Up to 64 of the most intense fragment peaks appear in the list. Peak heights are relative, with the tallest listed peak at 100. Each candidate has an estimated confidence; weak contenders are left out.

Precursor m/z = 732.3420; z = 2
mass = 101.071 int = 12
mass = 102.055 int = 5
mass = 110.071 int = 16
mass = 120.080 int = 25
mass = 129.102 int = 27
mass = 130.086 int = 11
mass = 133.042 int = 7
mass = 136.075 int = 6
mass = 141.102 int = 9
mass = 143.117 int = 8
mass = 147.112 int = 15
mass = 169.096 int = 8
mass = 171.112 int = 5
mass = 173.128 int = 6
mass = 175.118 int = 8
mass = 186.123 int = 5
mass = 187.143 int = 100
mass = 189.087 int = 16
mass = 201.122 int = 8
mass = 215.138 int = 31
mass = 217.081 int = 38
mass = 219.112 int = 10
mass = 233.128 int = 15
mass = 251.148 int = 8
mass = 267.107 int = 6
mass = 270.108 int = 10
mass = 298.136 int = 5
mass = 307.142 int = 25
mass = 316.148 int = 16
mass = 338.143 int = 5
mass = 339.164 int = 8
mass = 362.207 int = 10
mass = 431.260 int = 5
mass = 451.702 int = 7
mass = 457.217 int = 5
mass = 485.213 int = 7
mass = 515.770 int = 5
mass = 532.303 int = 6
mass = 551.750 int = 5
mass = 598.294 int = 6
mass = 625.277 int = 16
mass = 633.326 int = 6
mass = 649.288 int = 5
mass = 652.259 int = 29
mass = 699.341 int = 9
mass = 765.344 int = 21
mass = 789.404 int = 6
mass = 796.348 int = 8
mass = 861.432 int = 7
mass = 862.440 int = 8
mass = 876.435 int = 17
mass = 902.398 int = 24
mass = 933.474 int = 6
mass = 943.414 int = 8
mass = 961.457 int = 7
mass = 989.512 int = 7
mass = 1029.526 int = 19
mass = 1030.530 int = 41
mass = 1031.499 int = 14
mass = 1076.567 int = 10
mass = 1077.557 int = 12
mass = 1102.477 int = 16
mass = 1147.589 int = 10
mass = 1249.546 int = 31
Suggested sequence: TIFAEHLSEEC(cam)K [firm, 99%]
Calculated mass: 1462.6762 Da
Matched intensity: 61%
Bond coverage: 7 of 11
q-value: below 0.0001
Precursor neutral mass: 1462.669 Da
Order not shown by the fragments: T1-I2, A4-E5, S8-E10
Fragment annotation:
| m/z | ion |
|---|---|
| 187.143 | a2 |
| 217.081 | internal-SE |
| 1249.546 | y10 |
| 215.138 | b2 |
| 652.259 | y5 |
| 129.102 | y1-H2O |
| 307.142 | y2 |
| 120.080 | imm F |
| 902.398 | y7 |
| 765.344 | y6 |
| 625.277 | y10++ |
| 189.087 | internal-SE-CO |
| 110.071 | imm H |
| 1102.477 | y9 |
| 147.112 | y1 |
| 130.086 | y1-NH3 |
| 219.112 | internal-FA |
| 362.207 | b3 |
| 699.341 | b6 |
| 201.122 | internal-LS |
| 251.148 | internal-HL |
| 133.042 | imm C(cam) |
| 451.702 | y7++ |
| 485.213 | internal-FAEH |
| 267.107 | internal-EH |
| 173.128 | internal-LS-CO |
| 102.055 | imm E |
| 338.143 | internal-AEH |

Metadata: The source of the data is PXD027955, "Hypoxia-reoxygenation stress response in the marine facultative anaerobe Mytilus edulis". The specimen is from Mytilus edulis. Sample conditions: material: digestive gland mitochondria; extract: phosphoprotein enrichment; treatment: hypoxia-reoxygenation (10 min anoxia, 15 min reoxygenation). Enzyme: trypsin. Spectra from Q Exactive.